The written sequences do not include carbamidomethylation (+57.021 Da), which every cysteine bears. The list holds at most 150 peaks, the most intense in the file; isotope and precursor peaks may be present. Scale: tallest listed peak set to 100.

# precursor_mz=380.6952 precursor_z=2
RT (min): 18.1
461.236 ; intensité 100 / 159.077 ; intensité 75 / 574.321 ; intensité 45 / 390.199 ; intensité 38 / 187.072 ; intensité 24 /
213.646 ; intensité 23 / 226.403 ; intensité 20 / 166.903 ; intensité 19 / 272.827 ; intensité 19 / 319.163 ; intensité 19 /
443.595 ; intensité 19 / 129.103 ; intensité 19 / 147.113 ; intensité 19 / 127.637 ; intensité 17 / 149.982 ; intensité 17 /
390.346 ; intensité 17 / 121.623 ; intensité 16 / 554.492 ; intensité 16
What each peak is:
147.113  y1+
319.163  y3+
390.199  y4+
461.236  y5+
574.321  y6+
187.072  b2+
129.103  y1-H2O+
159.077  a2+
Suggested sequence: DALAAGDK, 99%
Error: -0.6 ppm
Explained intensity: 65%
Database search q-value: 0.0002
Precursor neutral mass: 759.376 Da
Residues the ladder does not order: D1-A2, G6-D7

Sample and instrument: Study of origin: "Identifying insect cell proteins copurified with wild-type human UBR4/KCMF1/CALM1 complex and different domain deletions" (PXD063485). Organism(s): Trichoplusia ni. Sample conditions: strain: High Five cells; material: purified recombinant human UBR4/KCMF1/CALM1 complex with copurified insect proteins; extract: HisTrap affinity and size-exclusion purification. The proteins were cleaved with Asp-N. The instrument was Orbitrap Exploris 480, and the fragmentation method was HCD.